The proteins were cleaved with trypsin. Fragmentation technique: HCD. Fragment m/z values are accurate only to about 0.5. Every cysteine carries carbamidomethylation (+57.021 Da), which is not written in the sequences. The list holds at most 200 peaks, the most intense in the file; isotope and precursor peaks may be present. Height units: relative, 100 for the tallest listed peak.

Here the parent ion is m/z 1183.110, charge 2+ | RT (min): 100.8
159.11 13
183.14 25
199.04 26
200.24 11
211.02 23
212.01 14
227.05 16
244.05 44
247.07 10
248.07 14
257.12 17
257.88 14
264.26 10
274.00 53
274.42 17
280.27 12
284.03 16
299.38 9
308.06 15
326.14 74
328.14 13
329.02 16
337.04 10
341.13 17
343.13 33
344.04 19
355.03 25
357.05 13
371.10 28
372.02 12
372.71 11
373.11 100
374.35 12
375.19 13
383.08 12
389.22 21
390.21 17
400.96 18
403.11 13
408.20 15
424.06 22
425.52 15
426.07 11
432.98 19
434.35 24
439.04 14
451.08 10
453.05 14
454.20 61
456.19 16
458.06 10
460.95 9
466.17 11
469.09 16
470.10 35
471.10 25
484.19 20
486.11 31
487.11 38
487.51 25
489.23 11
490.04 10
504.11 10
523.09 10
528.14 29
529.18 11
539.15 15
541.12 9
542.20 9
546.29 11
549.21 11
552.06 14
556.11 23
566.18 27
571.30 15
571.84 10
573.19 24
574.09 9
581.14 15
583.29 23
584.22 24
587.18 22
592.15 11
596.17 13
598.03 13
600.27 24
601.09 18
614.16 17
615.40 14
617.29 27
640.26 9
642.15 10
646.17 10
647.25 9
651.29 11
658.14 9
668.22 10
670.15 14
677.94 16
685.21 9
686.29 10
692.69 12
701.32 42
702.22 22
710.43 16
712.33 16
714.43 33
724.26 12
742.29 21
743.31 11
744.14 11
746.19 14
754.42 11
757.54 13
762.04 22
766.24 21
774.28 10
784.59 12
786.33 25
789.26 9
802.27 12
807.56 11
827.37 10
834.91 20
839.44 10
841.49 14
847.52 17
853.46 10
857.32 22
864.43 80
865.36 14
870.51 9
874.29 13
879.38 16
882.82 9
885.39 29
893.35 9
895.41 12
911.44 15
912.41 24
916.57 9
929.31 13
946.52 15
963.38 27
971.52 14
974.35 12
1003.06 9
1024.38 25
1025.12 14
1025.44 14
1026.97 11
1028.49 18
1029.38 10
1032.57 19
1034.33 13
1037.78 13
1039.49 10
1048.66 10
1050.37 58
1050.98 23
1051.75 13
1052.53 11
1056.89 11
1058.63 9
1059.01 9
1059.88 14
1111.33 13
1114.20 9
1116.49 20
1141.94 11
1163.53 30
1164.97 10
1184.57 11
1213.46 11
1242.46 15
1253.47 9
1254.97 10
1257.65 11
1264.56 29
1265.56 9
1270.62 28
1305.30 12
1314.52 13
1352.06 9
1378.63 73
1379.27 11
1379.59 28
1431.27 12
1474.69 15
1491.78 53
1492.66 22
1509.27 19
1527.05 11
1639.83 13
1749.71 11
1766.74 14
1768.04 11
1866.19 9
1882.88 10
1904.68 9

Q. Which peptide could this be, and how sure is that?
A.
  LCPLDQFLNTISVYTLNPEK (99%)

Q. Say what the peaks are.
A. y3 373.11, y7 864.43, y12 1378.63, y9 1050.37, y13 1491.78, b2 274.00, y6 701.32, y4 487.11, y4-NH3 470.10, a3 343.13, y10 1163.53, y11 1264.56, b3 371.10, y8 963.38, y5 600.27, b7-NH3 857.32, y6 13C 702.22, y13 13C 1492.66, b4 484.19, a4 456.19, b5-H2O 581.14, y13-NH3 1474.69, y7 13C 865.36, b7 874.29, b4-H2O 466.17, y11 13C 1265.56

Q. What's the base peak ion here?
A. It is y3 at m/z 373.11: the last 3 residues (PEK), charge 1+.

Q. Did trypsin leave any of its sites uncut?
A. No, none.

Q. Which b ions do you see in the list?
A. b2, b3, b4 and b7.